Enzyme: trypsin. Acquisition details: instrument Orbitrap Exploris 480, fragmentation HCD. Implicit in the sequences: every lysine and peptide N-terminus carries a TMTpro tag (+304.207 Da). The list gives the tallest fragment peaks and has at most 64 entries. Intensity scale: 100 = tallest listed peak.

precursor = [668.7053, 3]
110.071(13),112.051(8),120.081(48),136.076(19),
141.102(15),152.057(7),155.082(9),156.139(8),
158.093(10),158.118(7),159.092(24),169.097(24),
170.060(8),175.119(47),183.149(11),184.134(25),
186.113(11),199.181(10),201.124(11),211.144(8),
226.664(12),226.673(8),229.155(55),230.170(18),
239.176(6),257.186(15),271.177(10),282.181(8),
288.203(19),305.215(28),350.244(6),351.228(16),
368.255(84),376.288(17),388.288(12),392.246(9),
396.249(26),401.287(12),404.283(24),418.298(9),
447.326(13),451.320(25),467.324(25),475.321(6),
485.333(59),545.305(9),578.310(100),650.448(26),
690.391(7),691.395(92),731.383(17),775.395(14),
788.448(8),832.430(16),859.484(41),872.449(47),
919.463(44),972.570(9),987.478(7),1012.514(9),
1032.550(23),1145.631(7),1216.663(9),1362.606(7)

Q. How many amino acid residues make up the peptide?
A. It has 15 residues.

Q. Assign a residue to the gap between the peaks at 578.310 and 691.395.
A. The gap comes to 113.085. The residue that fits is leucine or isoleucine (L/I), residue mass 113.084.

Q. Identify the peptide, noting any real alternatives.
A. SADLPAIISTWQELR [99%]

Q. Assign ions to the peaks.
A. 158.09 y1-NH3; 159.09 immonium W; 175.12 y1; 271.18 y2-NH3; 282.18 int(LPA); 288.20 y2; 305.22 cleaved tag; 392.25 b1; 545.31 y4; 578.31 b3; 691.40 b4; 731.38 y5; 788.45 b5; 832.43 y6; 859.48 b6; 919.46 y7; 972.57 b7; 1032.55 y8; 1145.63 y9; 1216.66 y10